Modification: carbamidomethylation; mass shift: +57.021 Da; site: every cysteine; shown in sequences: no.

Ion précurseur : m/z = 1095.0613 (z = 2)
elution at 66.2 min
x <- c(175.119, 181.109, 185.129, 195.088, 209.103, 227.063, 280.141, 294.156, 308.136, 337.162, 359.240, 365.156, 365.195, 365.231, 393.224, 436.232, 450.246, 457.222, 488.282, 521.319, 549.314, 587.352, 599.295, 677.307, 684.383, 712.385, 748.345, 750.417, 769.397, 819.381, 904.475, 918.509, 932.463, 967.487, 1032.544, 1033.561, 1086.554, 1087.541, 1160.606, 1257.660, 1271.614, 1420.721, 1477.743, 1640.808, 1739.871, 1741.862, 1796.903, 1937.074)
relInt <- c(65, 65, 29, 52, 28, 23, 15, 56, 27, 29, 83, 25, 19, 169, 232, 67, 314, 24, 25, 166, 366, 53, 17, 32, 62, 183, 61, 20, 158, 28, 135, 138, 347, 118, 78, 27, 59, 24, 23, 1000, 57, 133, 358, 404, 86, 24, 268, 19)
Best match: IAAHGVYGYPGANPAYVEAIR, probability 99%
Error: +0.7 ppm; Bond coverage: 16 of 20; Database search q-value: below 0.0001; Precursor neutral mass: 2188.108 Da
Fragment annotation: {"y1": 175.119, "AH-CO internal": 181.109, "b2": 185.129, "HG internal": 195.088, "AH internal": 209.103, "AAH internal": 280.141, "HGV internal": 294.156, "AAHG internal": 337.162, "y3": 359.240, "AHGV internal": 365.195, "a4": 365.231, "b4": 393.224, "b5": 450.246, "HGVY internal": 457.222, "y4": 488.282, "a6": 521.319, "b6": 549.314, "y5": 587.352, "a7": 684.383, "b7": 712.385, "y6": 750.417, "b8": 769.397, "y8": 918.509, "b9": 932.463, "y18++": 967.487, "y9": 1032.544, "y11": 1160.606, "y12": 1257.660, "b13": 1271.614, "y13": 1420.721, "y14": 1477.743, "y15": 1640.808, "y16": 1739.871, "y17": 1796.903}

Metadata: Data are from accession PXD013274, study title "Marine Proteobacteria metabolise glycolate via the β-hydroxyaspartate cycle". The sample derives from Paracoccus denitrificans PD1222. The study asks how marine Proteobacteria assimilate glyoxylate derived from glycolate, and proposes the β-hydroxyaspartate cycle. The proteome of Paracoccus denitrificans grown on glycolate was compared with growth on succinate, with four replicate cultures per carbon source. Experimental condition: strain: PD1222; material: cells; time: mid-exponential phase; extract: SDS lysate, tryptic peptides (SP3). The digesting enzyme was trypsin. Measured on Q Exactive.